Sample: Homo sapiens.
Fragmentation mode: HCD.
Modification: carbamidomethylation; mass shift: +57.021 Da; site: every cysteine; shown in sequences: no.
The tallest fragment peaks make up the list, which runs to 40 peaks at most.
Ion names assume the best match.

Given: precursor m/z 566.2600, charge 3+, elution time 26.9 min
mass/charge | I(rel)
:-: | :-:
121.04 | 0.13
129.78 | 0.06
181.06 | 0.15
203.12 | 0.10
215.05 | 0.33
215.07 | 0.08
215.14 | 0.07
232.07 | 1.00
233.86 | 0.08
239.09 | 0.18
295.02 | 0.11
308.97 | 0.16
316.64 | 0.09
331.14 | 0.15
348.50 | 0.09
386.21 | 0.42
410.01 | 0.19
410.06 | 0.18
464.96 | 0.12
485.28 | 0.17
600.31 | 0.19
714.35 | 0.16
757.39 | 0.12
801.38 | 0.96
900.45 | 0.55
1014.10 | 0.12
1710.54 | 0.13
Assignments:
ion	m/z
y4	386.21
y5	485.28
y6	600.31
y7	714.35
y8	801.38
y9	900.45
Peptide call: GKYCCQVSNDVGPGR
Match probability: 90%
Mods: only the fixed ones | Molecular formula: C68H109N23O24S2 | Monoisotopic mass: 1695.7457 Da | Error: +7.3 ppm | Cleavages seen: 6 of 14 | Protein match: B-cell receptor CD22 (CD22, P20273) | Protein positions: 305-319 | Taxon: Homo sapiens